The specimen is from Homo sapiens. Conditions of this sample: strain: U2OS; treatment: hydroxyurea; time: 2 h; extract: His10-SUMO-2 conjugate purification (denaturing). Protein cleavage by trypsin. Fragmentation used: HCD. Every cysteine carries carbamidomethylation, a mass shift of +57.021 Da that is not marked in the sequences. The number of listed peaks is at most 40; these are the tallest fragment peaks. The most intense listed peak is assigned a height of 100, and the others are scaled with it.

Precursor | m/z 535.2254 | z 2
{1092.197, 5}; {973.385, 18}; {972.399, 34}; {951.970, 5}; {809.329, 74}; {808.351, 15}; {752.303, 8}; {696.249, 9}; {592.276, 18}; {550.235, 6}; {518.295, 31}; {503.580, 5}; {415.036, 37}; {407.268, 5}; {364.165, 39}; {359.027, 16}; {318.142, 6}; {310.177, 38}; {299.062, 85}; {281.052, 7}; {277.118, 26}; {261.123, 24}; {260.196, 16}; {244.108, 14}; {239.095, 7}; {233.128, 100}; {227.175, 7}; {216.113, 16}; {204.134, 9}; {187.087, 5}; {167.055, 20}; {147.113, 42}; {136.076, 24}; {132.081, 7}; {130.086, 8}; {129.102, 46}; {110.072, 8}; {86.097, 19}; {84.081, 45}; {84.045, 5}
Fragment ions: 233.128: a2+, 809.329: y7+, 129.102: y1-H2O+, 84.081: imm(K-NH3), 147.113: y1+, 364.165: y3+, 972.399: y8+, 261.123: b2+, 136.076: imm(Y), 592.276: y5+, 204.134: y2+, 752.303: y6+, 130.086: y1-NH3+, 318.142: b3+, 84.045: imm(E-H2O)
Putative peptide: PYGCVECGK - more likely than not / PYGCDLCGK - less likely